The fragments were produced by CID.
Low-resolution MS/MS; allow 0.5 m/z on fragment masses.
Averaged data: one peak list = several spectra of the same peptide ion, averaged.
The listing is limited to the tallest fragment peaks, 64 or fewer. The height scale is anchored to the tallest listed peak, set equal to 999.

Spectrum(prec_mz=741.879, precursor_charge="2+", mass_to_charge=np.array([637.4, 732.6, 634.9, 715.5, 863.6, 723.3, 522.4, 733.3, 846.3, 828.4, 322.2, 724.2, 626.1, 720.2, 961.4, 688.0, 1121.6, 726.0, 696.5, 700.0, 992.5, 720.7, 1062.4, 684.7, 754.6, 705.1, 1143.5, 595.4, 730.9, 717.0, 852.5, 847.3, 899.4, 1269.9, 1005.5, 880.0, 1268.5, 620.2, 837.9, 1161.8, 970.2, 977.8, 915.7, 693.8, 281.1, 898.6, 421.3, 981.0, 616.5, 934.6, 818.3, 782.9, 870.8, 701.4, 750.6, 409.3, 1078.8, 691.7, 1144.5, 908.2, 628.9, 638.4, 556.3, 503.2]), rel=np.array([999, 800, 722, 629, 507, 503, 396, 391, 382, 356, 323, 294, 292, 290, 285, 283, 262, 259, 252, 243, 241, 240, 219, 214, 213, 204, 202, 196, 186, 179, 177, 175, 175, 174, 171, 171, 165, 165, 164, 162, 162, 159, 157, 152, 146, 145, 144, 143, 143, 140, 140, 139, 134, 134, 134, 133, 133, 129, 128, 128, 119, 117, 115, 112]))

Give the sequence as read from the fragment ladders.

The 2+ precursor ion, m/z 741.879, has neutral mass 1481.743 Da.

y-ion series, C-terminus onward, starting at 19.018 (water plus a proton):
y2 322.2: +303.2 = a gap (could be F + R, or M(+15.99) + R, in either order)
y3 421.3: +99.1 = V
y4 522.4: +101.1 = T
y5 637.4: +115.0 = D
y6 750.6: +113.2 = L/I
y7 863.6: +113.0 = L/I
y8 992.5: +128.9 = E
y9 1121.6: +129.1 = E
y10 1268.5: +146.9 = possibly F, or M(+15.99)
Subtract the last y ion from the whole peptide (MH+): 214.3 = a gap (could be D + V, or L/I + T, in either order)

The b series is read from the N-terminus and starts from a proton (1.007):
b ion 620.2: +619.2 = an unresolved gap
b ion 846.3: +226.1 = a gap (could be E + P, or L/I + L/I, in either order)
b ion 961.4: +115.1 = D
b ion 1062.4: +101.0 = T
Interval from the last b ion to the full peptide (MH+ less H2O): 402.3 = an unresolved gap

The steps fix [gap 214.3][gap 146.9]EELLDTV[gap 303.2], where a mass stands for residues that they leave open. L = Leu or Ile.

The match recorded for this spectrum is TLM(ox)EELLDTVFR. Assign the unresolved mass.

214.3 = TL (calculated 214.132)
146.9 = M(ox) (calculated 147.035)
303.2 = FR (calculated 303.170)
Calculated mass 1481.744 Da; observed 1481.743 Da.

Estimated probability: 99%
Peak identities:
- 322.2: y2
- 421.3: y3
- 522.4: y4
- 620.2: b5
- 634.9: y10^2
- 637.4: y5
- 638.4: y5 iso1
- 732.6: precursor-H2O^2
- 750.6: y6
- 828.4: b7-H2O
- 846.3: b7
- 847.3: b7 iso1
- 863.6: y7
- 961.4: b8
- 992.5: y8
- 1062.4: b9
- 1121.6: y9
- 1143.5: b10-H2O
- 1144.5: b10-H2O iso1
- 1268.5: y10